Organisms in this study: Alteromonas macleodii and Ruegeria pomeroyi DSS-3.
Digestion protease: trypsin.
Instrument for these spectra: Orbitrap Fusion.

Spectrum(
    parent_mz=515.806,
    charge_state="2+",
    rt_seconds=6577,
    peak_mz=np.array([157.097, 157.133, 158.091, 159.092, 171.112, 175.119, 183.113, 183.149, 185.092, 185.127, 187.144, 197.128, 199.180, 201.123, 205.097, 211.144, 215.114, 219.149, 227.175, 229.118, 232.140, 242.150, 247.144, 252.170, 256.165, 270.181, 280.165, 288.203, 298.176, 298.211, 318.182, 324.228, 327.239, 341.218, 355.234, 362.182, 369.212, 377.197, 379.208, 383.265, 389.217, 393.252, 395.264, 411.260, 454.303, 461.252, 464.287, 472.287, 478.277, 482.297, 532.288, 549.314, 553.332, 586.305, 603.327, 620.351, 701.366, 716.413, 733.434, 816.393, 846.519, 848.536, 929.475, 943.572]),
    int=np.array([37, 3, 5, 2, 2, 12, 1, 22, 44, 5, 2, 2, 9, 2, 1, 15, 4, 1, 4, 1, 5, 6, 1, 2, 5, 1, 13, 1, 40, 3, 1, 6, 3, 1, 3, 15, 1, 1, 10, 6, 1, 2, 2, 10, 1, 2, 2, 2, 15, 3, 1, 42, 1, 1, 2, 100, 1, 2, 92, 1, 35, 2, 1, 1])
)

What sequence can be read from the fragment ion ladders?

Precursor m/z = 515.806, charge = 2+, neutral mass = 1029.597 Da.

The y ladder begins at 19.018 (water plus a proton) and is read from the C-terminus:
y1 175.119: +156.101 = R
y2 232.140: +57.021 = G
y3 379.208: +147.068 = F
y4 478.277: +99.069 = V
y5 549.314: +71.037 = A
y6 620.351: +71.037 = A
y7 733.434: +113.083 = L/I
y8 846.519: +113.085 = L/I
y9 943.572: +97.053 = P
From the last y ion to the whole peptide (MH+): 87.03 = S

b series, read from the N-terminus, beginning at a proton (1.007):
b2 185.092: +184.085 = possibly P + S
b3 298.176: +113.084 = L/I
b4 411.260: +113.084 = L/I
b5 482.297: +71.037 = A
b6 553.332: +71.035 = A

Record: peptide SPILAAVFGR, matched; mass 1029.597 Da, calculated. These steps cannot tell L from I.

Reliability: 0.99
Matched peaks: y6 at 620.351, y7 at 733.434, b2 at 185.092, y5 at 549.314, b3 at 298.176, a2 at 157.097, y8 at 846.519, internal PI-CO at 183.149, y3-NH3 at 362.182, internal PI at 211.144, y4 at 478.277, b3-H2O at 280.165, y1 at 175.119, y3 at 379.208, b4 at 411.260, internal IL-CO at 199.180, internal PIL at 324.228, internal AAV at 242.150, a4 at 383.265, internal LAA at 256.165, y2 at 232.140, y1-NH3 at 158.091, internal LA at 185.127, y2-NH3 at 215.114, internal IL at 227.175, b5 at 482.297, internal LA-CO at 157.133, internal LAAV at 355.234, internal ILA at 298.211, internal AV at 171.112, b4-H2O at 393.252, internal PILA at 395.264, y4-NH3 at 461.252, y7-NH3 at 716.413, y6-NH3 at 603.327, y9++ at 472.287, b5-H2O at 464.287, internal VF-CO at 219.149, b6 at 553.332, internal AAVF at 389.217, y9 at 943.572, internal FG at 205.097, a3 at 270.181, y5-NH3 at 532.288, internal AVF at 318.182, internal VF at 247.144, a5 at 454.303